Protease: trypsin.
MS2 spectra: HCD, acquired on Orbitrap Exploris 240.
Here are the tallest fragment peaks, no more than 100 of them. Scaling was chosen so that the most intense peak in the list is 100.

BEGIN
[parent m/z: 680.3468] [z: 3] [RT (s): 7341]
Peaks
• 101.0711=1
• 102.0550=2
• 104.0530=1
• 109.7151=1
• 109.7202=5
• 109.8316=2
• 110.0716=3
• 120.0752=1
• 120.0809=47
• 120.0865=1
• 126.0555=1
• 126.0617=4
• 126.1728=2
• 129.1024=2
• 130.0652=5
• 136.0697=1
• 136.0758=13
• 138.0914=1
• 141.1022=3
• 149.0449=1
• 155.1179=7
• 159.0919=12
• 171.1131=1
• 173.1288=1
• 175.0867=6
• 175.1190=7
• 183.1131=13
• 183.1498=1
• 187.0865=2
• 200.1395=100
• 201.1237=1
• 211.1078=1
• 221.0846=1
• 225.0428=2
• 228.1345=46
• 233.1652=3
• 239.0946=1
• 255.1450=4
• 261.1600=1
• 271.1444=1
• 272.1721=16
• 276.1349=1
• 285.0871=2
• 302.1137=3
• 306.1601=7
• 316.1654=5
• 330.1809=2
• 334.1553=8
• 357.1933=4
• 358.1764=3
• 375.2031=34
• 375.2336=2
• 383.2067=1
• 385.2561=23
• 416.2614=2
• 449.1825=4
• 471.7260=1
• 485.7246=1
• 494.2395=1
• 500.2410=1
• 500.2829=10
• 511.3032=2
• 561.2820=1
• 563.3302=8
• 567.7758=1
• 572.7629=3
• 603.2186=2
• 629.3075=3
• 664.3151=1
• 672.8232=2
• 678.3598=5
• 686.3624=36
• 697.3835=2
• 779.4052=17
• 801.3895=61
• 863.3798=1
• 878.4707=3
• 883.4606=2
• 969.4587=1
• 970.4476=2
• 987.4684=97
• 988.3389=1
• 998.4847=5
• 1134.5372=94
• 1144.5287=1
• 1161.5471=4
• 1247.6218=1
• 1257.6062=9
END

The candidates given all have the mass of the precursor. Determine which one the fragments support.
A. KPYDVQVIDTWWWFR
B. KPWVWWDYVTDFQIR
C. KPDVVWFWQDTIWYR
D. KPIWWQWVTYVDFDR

B, peptide KPWVWWDYVTDFQIR.

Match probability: 0.99
Interpreted peaks: 101.0711 (Q immonium); 120.0809 (F immonium); 136.0758 (Y immonium); 159.0919 (W immonium); 175.1190 (y1); 416.2614 (y3); 511.3032 (b4); 563.3302 (y4); 572.7629 (b8-NH3^2+); 672.8232 (b10-NH3^2+); 678.3598 (y5); 697.3835 (b5); 779.4052 (y6); 878.4707 (y7); 883.4606 (b6); 998.4847 (b7); 1144.5287 (b8-NH3); 1161.5471 (b8)